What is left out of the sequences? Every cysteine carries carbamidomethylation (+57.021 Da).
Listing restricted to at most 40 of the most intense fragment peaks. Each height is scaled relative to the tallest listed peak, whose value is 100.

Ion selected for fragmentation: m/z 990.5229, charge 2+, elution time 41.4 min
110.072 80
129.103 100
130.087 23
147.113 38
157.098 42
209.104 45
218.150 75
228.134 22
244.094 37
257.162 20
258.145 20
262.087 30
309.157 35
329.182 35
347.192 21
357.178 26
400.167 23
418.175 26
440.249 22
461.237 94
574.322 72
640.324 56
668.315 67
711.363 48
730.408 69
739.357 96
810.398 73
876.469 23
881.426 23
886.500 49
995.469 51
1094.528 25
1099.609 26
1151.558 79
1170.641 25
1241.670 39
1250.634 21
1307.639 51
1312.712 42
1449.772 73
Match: GVTCIHAAAGGVGVGVINEAK
Posterior probability: 99%
Modified residues: only the fixed ones
Molecular formula: C84H142N26O27S
Calculated mass: 1979.0258 Da
Mass error: +2.7 ppm
Cleavages seen: 18 of 20
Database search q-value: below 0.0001
Source protein: ABC transporter substrate-binding protein PnrA-like domain-containing protein (HMPREF9195_00118, A0AA87THL6)
Position in protein: 233-253
Precursor neutral mass: 1979.031 Da
Residues the ladder does not order: G1-V2
Peak annotations:
110.072	Imm-H
129.103	a2
130.087	y1-NH3
147.113	y1
157.098	b2
209.104	int. HA
218.150	y2
228.134	int. IN
244.094	int. NE
258.145	b3
262.087	int. TC
329.182	y3-H2O
347.192	y3
357.178	int. INE
400.167	b4-H2O
418.175	b4
461.237	y4
574.322	y5
640.324	a6
668.315	b6
711.363	a7
730.408	y7
739.357	b7
810.398	b8
881.426	b9
886.500	y9
995.469	b11
1094.528	b12
1099.609	y12
1151.558	b13
1170.641	y13
1241.670	y14
1250.634	b14
1307.639	b15
1312.712	y15
1449.772	y16

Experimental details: Recorded for this sample: material: cell pellet. Proteins were subjected to digestion with trypsin. MS/MS acquired on Q Exactive.